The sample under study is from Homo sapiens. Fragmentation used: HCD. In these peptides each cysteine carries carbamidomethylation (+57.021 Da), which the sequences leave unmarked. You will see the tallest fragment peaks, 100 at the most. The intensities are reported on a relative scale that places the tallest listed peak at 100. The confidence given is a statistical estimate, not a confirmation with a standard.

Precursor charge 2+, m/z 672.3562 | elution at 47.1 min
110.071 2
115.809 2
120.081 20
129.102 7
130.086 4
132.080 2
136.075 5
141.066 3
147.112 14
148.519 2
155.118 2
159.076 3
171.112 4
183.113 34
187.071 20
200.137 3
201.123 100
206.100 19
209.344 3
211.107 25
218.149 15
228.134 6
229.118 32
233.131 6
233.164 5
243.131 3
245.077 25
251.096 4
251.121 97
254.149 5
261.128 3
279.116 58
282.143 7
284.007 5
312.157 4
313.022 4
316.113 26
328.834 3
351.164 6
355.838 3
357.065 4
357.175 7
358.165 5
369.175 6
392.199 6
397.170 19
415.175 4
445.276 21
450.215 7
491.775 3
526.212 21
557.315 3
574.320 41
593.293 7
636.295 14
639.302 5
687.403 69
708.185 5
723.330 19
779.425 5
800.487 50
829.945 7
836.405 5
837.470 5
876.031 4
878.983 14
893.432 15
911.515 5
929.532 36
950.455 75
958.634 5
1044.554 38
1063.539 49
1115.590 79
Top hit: EVADELLENLAK
Reliability: confident, 99%
Could also be: nothing close
Chemical formula: C58H98N14O22 | Error: -0.1 ppm | Intensity explained: 55% | Cleavages seen: 9 of 11 | From protein: Golgi to ER traffic protein 4 homolog (GET4, Q7L5D6) | Residues: 99-110 | Organism: Homo sapiens | Order not shown by the fragments: E1-V2, N9-L10
Fragment annotation: 129.102 is y1-H2O, 130.086 is y1-NH3, 147.112 is y1, 159.076 is int. AD-CO, 171.112 is int. VA, 187.071 is int. AD, 200.137 is y2-H2O, 201.123 is a2, 211.107 is b2-H2O, 218.149 is y2, 228.134 is int. NL, 229.118 is b2, 243.131 is int. EL, 245.077 is int. DE, 282.143 is b3-H2O, 316.113 is int. ADE, 357.175 is int. LEN, 397.170 is b4-H2O, 415.175 is b4, 445.276 is y4, 526.212 is b5-H2O, 574.320 is y5, 639.302 is b6-H2O, 687.403 is y6, 800.487 is y7, 911.515 is y8-H2O, 929.532 is y8, 1044.554 is y9, 1115.590 is y10